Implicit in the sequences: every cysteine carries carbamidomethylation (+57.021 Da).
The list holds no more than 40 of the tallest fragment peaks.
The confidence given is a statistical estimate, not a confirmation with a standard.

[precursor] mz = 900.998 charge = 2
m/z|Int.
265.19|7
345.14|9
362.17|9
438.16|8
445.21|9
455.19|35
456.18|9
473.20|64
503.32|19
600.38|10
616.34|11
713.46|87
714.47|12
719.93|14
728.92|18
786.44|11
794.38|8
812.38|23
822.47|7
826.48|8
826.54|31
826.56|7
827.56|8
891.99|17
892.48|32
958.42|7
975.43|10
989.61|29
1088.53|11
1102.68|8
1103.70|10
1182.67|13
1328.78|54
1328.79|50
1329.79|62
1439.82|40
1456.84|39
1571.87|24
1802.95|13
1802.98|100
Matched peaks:
  345.14 b4
  445.21 a5
  455.19 b5-H2O
  456.18 b5-NH3
  473.20 b5
  503.32 y4
  713.46 y6
  719.93 y12-H2O^2
  728.92 y12^2
  786.44 y13^2
  794.38 b8-H2O
  812.38 b8
  826.54 y7
  891.99 prec-H2O^2
  892.48 prec-NH3^2
  958.42 b9-NH3
  975.43 b9
  989.61 y8
  1088.53 b10
  1102.68 y9
  1328.78 y11
  1329.79 y11 M+1
  1439.82 y12-NH3
  1456.84 y12
  1571.87 y13
Top hit: TGADQPELYLPLLKDK
Reliability: 0.99
Modified residues: none; Elemental formula: C82H133N19O26; Calculated monoisotopic mass: 1799.9669 Da; Bond coverage: 8 of 15; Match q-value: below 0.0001; Protein: DUF1343 domain-containing protein (D1632_07455, A0A3M7LBT8); Position in protein: 36-51

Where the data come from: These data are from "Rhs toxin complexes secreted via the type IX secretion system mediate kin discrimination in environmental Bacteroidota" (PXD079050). The biological source of the sample is Chryseobacterium nematophagum. Experimental condition: material: culture supernatant (secreted proteins); time: overnight culture; extract: TCA precipitation. The protein sample was treated with trypsin for digestion. What were the spectra measured on? timsTOF HT.